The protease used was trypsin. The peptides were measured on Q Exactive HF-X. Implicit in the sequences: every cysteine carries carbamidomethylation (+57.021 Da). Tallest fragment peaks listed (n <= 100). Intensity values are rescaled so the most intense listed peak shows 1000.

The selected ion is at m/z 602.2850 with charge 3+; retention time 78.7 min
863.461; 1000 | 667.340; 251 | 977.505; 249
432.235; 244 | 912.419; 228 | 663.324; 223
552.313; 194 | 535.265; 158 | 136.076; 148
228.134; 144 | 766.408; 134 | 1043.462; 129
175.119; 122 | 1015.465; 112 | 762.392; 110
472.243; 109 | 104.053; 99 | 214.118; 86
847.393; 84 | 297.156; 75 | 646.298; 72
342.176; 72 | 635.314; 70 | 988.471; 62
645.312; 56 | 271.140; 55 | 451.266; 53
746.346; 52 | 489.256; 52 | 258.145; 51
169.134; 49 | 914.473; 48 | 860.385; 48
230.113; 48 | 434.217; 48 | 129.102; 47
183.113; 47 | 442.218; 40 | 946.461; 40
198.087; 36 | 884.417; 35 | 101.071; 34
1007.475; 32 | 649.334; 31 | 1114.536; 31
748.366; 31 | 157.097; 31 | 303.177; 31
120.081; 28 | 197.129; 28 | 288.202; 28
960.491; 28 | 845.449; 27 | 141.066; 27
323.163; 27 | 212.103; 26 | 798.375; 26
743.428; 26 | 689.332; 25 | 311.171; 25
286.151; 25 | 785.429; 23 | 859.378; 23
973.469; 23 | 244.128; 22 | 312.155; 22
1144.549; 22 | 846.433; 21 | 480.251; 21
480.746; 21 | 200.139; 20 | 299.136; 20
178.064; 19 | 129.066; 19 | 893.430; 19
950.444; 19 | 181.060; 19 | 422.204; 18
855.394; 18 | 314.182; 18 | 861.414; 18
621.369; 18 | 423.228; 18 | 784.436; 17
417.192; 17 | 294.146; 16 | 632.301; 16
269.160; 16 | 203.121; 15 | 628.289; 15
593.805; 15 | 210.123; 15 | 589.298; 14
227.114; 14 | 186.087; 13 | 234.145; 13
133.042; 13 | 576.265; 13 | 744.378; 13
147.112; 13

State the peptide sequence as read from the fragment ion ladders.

Since the precursor at m/z 602.2850 has charge 3+, its neutral mass is 1803.833 Da.

The y series is read from the C-terminus and starts from water plus a proton (19.018):
y1 175.119: +156.101 = R
y2 303.177: +128.058 = Q
y3 434.217: +131.040 = M
y4 535.265: +101.048 = T
y5 663.324: +128.059 = Q
y6 762.392: +99.068 = V
y7 893.430: +131.038 = M
y? 1007.475: +114.045 = perhaps N, or G + G
From the final y ion to the full peptide (MH+): 797.37 = a gap of unknown composition

The b ladder begins at 1.007 (a proton) and is read from the N-terminus:
b? 635.314: +634.307 = a gap of unknown composition
b? 798.375: +163.061 = Y
b? 855.394: +57.019 = G
b? 912.419: +57.025 = G
b? 1043.462: +131.043 = M

What the steps support is [634.307]YGGMVQTMQR; they leave the rest open.

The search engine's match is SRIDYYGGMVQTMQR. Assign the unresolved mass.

SRIDY accounts for the 634.307 gap (calc. 634.307).
Calculated mass 1803.840 Da; observed 1803.833 Da.

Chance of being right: 99%
Peak labels: 101.071 imm(Q), 104.053 imm(M), 136.076 imm(Y), 175.119 y1, 227.114 b2-NH3, 286.151 y2-NH3, 303.177 y2, 323.163 y5-H2O^2+, 417.192 y3-NH3, 434.217 y3, 535.265 y4, 635.314 b5, 645.312 y5-H2O, 646.298 y5-NH3, 663.324 y5, 744.378 y6-H2O, 762.392 y6, 798.375 b6, 855.394 b7, 893.430 y7, 912.419 b8, 1007.475 y9, 1015.465 a9, 1043.462 b9